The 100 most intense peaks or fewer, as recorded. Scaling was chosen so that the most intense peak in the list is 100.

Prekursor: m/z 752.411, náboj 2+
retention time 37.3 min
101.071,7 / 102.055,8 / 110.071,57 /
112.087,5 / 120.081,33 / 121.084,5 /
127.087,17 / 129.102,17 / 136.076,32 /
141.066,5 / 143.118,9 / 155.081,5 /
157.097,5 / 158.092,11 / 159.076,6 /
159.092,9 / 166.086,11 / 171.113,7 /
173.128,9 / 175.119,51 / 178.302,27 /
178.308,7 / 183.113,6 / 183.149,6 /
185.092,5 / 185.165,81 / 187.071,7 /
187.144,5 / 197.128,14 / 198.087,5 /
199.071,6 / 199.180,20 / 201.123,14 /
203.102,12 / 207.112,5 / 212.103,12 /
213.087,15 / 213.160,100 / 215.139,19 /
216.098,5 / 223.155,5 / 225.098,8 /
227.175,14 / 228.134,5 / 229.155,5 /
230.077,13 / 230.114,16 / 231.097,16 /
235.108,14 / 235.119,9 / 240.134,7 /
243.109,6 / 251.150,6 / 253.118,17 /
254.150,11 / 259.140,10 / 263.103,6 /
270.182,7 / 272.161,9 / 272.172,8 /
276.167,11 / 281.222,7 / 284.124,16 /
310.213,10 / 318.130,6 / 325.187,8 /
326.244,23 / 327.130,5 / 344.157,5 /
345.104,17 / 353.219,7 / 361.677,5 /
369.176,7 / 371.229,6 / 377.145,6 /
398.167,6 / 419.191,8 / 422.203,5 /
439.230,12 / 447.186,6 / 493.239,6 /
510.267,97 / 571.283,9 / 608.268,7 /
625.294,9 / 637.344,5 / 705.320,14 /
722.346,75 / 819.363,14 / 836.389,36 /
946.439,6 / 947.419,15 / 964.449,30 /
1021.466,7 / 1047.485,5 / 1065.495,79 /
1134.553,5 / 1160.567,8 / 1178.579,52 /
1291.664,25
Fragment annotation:
175.119	y1
276.167	y2
439.230	y3
510.267	y4
625.294	y5
722.346	y6
361.677	y6²⁺
836.389	y7
964.449	y8
1065.495	y9
1178.579	y10
1291.664	y11
213.160	b2
326.244	b3
158.092	y1-NH3
259.140	y2-NH3
422.203	y3-NH3
493.239	y4-NH3
608.268	y5-NH3
705.320	y6-NH3
819.363	y7-NH3
946.439	y8-H2O
947.419	y8-NH3
1047.485	y9-H2O
1160.567	y10-H2O
185.165	a2
159.076	int. DA-CO
185.092	int. PD-CO
187.071	int. DA
187.144	int. LT-CO
197.128	int. LT-H2O
199.180	int. IL-CO
207.112	int. AY-CO
212.103	int. NP
213.087	int. PD
215.139	int. LT
227.175	int. IL
230.114	int. TQ
235.108	int. AY
243.109	int. QN
284.124	int. PDA
327.130	int. NPD
344.157	int. TQN
398.167	int. NPDA
447.186	int. PDAY
101.071	Q immonium
112.087	R-NH3 immonium
136.076	Y immonium
Best candidate: LVILTQNPDAYTR (99%)
Molecular formula: C67H110N18O21
Calculated monoisotopic mass: 1502.8093 Da
Explained intensity: 66%
Protein: Uncharacterized protein (O3P69_015884, A0AAW0T7W8)
Residues: 102-114
Order taken from the database: L1-V2

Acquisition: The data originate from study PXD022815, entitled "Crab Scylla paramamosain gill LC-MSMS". The sample is from Scylla paramamosain. The digestion used trypsin. These are HCD spectra acquired on Orbitrap Fusion Lumos.